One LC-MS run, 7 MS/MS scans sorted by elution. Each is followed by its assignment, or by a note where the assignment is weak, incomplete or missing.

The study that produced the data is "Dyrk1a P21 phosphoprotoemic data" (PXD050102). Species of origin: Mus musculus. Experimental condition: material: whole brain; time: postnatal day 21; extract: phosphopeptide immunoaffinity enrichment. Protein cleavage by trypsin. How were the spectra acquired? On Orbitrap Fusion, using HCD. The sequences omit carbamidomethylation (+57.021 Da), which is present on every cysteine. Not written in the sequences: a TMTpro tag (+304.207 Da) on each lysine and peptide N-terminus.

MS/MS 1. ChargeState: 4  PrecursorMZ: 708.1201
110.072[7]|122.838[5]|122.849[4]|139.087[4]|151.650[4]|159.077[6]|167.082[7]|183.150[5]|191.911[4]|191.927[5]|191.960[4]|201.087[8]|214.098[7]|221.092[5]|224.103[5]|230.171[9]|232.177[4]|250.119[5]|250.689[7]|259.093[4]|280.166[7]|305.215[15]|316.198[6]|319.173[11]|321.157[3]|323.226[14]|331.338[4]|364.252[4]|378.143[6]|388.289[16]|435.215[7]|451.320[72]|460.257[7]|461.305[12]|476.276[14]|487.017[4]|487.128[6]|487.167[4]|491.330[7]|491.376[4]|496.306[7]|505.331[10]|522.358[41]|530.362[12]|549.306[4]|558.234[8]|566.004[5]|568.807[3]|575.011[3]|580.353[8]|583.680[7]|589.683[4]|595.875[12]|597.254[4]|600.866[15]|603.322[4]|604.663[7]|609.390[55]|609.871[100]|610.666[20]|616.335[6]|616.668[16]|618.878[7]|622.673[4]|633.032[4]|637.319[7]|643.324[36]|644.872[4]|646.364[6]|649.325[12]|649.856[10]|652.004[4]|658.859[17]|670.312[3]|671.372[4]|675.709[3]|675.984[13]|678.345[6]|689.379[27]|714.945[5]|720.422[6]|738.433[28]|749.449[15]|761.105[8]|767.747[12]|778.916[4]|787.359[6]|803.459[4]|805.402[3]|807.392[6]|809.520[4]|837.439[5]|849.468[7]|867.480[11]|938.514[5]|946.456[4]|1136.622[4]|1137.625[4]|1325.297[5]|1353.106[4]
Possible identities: {"SLS[Phospho]DPKPLS[Phospho]PTAEESAK": "strong, 95%"}
Labelled peaks:
int(SA)	159.08
int(AE)	201.09
int(EE)	259.09
cleaved tag	305.22
a1+	364.25
int(PLS[Phospho])	378.14
y1+	451.32
b2+	505.33
y2+	522.36
int(PK)	530.36
y8++	568.81
y9-H3PO4++	603.32
y3+	609.39
b6-H3PO4++	609.87
b6-H2O++	649.86
b6++	658.86
b4-H3PO4+	689.38
b8-H3PO4++	714.95
y4-H2O+	720.42
y4+	738.43
b4+	787.36
y5-H2O+	849.47
y5+	867.48
y6+	938.51
y8+	1136.62
y8+ isotope	1137.63

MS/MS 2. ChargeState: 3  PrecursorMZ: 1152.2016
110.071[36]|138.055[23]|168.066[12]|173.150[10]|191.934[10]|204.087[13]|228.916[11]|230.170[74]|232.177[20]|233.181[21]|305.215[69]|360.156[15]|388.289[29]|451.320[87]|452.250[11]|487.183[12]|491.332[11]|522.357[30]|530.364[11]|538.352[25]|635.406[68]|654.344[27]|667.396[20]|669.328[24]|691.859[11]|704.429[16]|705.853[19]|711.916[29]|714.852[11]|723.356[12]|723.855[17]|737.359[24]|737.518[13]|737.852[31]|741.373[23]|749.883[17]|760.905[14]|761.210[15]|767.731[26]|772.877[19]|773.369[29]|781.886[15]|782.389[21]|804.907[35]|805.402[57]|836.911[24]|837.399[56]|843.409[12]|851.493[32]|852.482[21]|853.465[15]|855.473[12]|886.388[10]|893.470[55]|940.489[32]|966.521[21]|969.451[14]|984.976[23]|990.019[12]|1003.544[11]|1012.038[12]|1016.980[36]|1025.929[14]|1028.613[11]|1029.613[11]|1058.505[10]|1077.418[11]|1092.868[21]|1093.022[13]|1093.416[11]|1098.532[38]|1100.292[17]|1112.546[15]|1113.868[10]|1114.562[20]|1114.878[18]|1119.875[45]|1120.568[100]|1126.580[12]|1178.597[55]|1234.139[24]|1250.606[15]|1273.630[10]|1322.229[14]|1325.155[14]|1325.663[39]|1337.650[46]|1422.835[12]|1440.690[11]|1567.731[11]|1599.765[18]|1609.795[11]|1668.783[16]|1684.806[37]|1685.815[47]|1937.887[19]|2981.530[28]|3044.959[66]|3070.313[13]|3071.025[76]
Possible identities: {"M[Oxidation]GQAGS[Phospho]TISNSHAQPFDFPDDSQNAK": "moderate, 65%", "M[Oxidation]GQAGST[Phospho]ISNSHAQPFDFPDDSQNAK": "very weak, 15%", "M[Oxidation]GQAGSTISNS[Phospho]HAQPFDFPDDSQNAK": "very weak, 5%", "other": "very weak, 15%"}
These differ only in where the modification sits.
Labelled peaks, taking the likeliest candidate:
imm H	110.07
cleaved tag	305.22
y1+	451.32
b1+	452.25
y2+	522.36
b12-H3PO4++	737.36
b13-H3PO4++	772.88
b14-H3PO4++	836.91
y5+	851.49
y6+	966.52
y8+	1178.60
y9+	1325.66
y10+	1440.69
y12+	1684.81
y12+ isotope	1685.82

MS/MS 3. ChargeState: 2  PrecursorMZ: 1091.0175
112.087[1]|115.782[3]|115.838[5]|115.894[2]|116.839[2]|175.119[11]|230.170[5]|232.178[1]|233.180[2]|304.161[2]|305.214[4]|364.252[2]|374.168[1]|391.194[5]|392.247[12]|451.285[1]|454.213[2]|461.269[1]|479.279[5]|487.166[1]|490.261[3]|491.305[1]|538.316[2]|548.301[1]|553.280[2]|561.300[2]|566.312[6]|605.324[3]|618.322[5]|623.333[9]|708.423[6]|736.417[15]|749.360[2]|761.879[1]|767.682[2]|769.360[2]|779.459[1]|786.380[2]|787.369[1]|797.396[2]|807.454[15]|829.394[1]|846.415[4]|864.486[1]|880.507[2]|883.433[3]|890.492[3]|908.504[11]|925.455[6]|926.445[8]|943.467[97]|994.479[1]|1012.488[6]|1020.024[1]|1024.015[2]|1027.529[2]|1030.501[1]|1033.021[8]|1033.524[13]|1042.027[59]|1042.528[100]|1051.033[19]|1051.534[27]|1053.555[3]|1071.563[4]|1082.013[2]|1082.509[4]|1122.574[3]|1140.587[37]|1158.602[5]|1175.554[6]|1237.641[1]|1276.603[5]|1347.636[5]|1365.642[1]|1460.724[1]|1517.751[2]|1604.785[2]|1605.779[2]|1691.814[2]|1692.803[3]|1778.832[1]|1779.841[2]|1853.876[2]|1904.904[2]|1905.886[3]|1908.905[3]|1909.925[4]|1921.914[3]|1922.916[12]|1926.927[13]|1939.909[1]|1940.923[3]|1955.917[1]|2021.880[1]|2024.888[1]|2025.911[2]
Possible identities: {"SSSGLATYS[Phospho]PPMGAVSER": "very strong, 99%"}
Labelled peaks:
imm R-NH3	112.09
y1+	175.12
y2+	304.16
cleaved tag	305.21
a1+	364.25
y3-NH3+	374.17
y3+	391.19
b1+	392.25
a2+	451.29
int(PPMGA)	454.21
b2-H2O+	461.27
b2+	479.28
y4+	490.26
a3+	538.32
b3-H2O+	548.30
int(PPMGAV)	553.28
y5+	561.30
b3+	566.31
b4-H2O+	605.32
y6+	618.32
b4+	623.33
a5+	708.42
b5+	736.42
y7+	749.36
a6+	779.46
b6+	807.45
y8-NH3+	829.39
y8+	846.42
a7+	880.51
b7-H2O+	890.49
b7+	908.50
y9-H2O+	925.46
y9-NH3+	926.45
y9+	943.47
y10-H3PO4+	1012.49
prec-H3PO4++	1042.03
prec-H3PO4++ isotope	1042.53
b8-H2O+	1053.56
b8+	1071.56
prec-H2O++	1082.01
prec-NH3++	1082.51
b9-H3PO4+	1140.59
y11-H3PO4+	1175.55
b10-H3PO4+	1237.64
y12-H3PO4+	1276.60
y13-H3PO4+	1347.64
y14-H3PO4+	1460.72
y15-H3PO4+	1517.75
y16-H3PO4+	1604.79
y16-H3PO4+ isotope	1605.78
y17-H3PO4+	1691.81
y17-H3PO4+ isotope	1692.80

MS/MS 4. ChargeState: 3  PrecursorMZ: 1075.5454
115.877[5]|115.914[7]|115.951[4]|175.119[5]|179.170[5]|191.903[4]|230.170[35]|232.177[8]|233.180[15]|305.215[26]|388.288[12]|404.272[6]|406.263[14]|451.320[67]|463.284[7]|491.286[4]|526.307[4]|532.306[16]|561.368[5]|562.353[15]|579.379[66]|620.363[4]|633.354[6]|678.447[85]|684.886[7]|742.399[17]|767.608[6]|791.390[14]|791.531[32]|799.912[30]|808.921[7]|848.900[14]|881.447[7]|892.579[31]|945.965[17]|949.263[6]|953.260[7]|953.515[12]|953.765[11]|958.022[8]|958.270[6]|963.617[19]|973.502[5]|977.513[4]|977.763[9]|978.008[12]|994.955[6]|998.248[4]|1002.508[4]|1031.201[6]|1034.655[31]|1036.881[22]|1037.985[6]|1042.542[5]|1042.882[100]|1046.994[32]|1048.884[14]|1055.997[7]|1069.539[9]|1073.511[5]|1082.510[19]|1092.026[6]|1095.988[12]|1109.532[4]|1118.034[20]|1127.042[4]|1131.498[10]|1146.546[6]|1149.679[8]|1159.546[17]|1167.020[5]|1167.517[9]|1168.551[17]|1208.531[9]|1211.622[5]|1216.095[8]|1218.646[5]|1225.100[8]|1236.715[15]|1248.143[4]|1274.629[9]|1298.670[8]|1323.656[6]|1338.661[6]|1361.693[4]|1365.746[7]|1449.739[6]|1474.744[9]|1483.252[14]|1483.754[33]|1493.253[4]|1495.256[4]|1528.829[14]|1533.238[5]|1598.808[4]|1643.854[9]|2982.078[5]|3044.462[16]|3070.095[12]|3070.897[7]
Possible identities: {"TGS[Phospho]TSSKEDDYESDAATIVQK": "moderate, 75%", "TGSTS[Phospho]SKEDDYESDAATIVQK": "very weak, 10%", "TGST[Phospho]SSKEDDYESDAATIVQK": "very weak, 10%"}
These differ only in where the modification sits.
Labelled peaks, taking the likeliest candidate:
cleaved tag	305.22
b1+	406.26
y1+	451.32
b2+	463.28
b3-H3PO4+	532.31
y2-H2O+	561.37
y2-NH3+	562.35
y2+	579.38
b7-H3PO4++	620.36
b4-H3PO4+	633.35
y3+	678.45
b8-H3PO4++	684.89
b9-H3PO4++	742.40
b9++	791.39
y4+	791.53
b10-H3PO4++	799.91
b10++	848.90
b11-H3PO4++	881.45
y5+	892.58
b12-H3PO4++	945.97
y6+	963.62
b12++	994.96
y7+	1034.66
prec-H3PO4+++	1042.88
b14-H3PO4++	1046.99
prec-H2O+++	1069.54
b15-H3PO4++	1082.51
b14++	1095.99
b16-H3PO4++	1118.03
b15++	1131.50
y8+	1149.68
b16++	1167.02
b16++ isotope	1167.52
b17-H3PO4++	1168.55
b17-H2O++	1208.53
b18-H3PO4++	1225.10
y9+	1236.72
b19-H3PO4++	1274.63
b20-H3PO4++	1338.66
y10+	1365.75
y11+	1528.83
b10-H3PO4+	1598.81
y12+	1643.85

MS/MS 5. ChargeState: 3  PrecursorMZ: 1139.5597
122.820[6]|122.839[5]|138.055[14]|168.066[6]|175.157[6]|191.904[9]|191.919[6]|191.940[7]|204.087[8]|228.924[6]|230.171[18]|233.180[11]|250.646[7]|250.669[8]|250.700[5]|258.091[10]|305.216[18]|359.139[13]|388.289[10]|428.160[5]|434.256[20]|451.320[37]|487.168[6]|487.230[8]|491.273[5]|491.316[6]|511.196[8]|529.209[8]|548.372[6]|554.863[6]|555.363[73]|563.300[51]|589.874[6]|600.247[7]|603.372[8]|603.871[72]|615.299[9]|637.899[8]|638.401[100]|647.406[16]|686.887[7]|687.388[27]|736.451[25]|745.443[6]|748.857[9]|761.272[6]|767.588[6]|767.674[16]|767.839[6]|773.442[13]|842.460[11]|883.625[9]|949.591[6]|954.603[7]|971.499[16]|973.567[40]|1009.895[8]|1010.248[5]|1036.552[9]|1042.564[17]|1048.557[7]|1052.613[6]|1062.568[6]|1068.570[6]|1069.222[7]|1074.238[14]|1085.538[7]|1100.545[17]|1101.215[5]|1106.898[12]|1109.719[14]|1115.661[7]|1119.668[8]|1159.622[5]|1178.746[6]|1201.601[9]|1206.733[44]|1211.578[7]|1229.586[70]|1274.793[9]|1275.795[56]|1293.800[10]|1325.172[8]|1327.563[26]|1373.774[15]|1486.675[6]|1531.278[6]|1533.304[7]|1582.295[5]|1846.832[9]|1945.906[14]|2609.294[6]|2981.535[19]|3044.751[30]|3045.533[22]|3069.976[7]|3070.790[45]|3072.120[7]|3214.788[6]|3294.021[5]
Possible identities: {"EEPLS[Phospho]EEEPCTSTAVPS[Phospho]PEKK": "very strong, 99%"}
Labelled peaks:
int(PC)	258.09
cleaved tag	305.22
int(PCT)	359.14
b1+	434.26
y1+	451.32
y4++	555.36
b2+	563.30
y5-H3PO4++	589.87
y6-H3PO4++	638.40
y6++	687.39
a4+	745.44
b4+	773.44
b5-H3PO4+	842.46
y2+	883.63
b6-H3PO4+	971.50
b7-H3PO4+	1100.55
prec-H3PO4+++	1106.90
y4+	1109.72
y5-H3PO4+	1178.75
b8-H3PO4+	1229.59
y6-H3PO4+	1275.80
b8+	1327.56
y6+	1373.77
b10-H3PO4+	1486.68
b14-H3PO4+	1846.83
b15-H3PO4+	1945.91

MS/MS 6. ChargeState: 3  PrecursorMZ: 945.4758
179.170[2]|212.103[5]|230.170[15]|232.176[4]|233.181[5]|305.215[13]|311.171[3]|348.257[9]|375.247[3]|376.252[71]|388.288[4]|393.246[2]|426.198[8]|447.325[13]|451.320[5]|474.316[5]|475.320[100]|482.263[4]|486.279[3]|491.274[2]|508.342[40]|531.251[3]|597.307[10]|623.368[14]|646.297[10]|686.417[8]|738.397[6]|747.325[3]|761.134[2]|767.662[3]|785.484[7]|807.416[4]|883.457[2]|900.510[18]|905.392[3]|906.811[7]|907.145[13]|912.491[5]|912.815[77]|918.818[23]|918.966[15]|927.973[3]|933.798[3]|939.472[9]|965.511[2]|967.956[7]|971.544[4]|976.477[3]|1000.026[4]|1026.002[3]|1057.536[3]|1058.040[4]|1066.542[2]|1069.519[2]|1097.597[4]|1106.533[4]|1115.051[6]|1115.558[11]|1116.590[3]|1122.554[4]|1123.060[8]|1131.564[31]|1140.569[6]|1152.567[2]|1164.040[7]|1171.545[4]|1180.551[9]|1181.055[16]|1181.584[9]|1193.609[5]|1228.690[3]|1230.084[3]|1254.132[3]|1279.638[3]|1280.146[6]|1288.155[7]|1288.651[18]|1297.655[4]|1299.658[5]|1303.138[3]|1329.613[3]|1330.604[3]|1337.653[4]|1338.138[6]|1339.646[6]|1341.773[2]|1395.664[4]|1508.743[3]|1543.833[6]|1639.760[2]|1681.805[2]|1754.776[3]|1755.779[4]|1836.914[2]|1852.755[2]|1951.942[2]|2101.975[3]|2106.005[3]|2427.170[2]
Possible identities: {"AVPNVDAGSIISDTERS[Phospho]DDGK": "very strong, 99%"}
Labelled peaks:
int(PN)	212.10
cleaved tag	305.22
int(VPN)	311.17
a1+	348.26
b1+	376.25
int(PNVD)	426.20
a2+	447.33
y1+	451.32
b2+	475.32
y6-H3PO4++	482.26
y2+	508.34
y6++	531.25
y8-H3PO4++	597.31
y3+	623.37
y8++	646.30
b4+	686.42
y4+	738.40
y10++	747.33
b5+	785.48
y5-H3PO4+	807.42
b6+	900.51
y5+	905.39
prec-H3PO4+++	912.82
y15-H3PO4++	918.97
prec-H2O+++	939.47
b16++	965.51
y15++	967.96
b7+	971.54
y16-H3PO4++	976.48
b17-H3PO4++	1000.03
b18-H3PO4++	1057.54
b18-H3PO4++ isotope	1058.04
b9-H2O+	1097.60
b18++	1106.53
b19-H3PO4++	1115.05
b19-H3PO4++ isotope	1115.56
y19-H3PO4++	1131.56
b19++	1164.04
y19-H2O++	1171.55
y19++	1180.55
y19++ isotope	1181.06
y8-H3PO4+	1193.61
b10+	1228.69
y20++	1230.08
b11+	1341.77
y10-H3PO4+	1395.66
y11-H3PO4+	1508.74
b13+	1543.83
y15-H3PO4+	1836.91
y16-H3PO4+	1951.94

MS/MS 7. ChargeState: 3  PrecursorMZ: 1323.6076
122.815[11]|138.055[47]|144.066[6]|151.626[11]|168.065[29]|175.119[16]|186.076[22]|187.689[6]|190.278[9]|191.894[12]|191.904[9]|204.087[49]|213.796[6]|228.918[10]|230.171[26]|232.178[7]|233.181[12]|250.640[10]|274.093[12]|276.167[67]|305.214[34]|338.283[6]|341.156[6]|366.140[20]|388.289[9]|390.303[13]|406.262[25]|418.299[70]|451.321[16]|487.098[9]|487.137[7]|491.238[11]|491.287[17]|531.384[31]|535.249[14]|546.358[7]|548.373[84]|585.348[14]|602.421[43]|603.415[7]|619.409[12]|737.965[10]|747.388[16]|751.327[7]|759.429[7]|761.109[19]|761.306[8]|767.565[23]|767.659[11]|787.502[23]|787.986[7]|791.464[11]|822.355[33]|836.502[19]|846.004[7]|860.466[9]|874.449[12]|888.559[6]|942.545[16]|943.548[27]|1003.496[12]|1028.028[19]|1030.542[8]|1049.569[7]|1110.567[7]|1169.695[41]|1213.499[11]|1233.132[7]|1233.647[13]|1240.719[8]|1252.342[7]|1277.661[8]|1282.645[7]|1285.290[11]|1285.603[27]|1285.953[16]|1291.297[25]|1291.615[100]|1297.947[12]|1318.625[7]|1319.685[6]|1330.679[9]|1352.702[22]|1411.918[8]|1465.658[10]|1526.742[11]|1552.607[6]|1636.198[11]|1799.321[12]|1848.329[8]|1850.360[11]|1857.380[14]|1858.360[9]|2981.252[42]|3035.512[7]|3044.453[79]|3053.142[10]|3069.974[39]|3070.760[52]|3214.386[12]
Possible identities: {"LLAPEDVKQS[Phospho]PDEFCHSDFEDASQGSDTR": "strong, 90%"}
Labelled peaks:
y1+	175.12
y2+	276.17
cleaved tag	305.21
a1+	390.30
b1+	418.30
b2+	531.38
y5+	535.25
b3+	602.42
b8++	737.97
b10-H3PO4++	836.50
b12-H3PO4++	942.55
b6+	943.55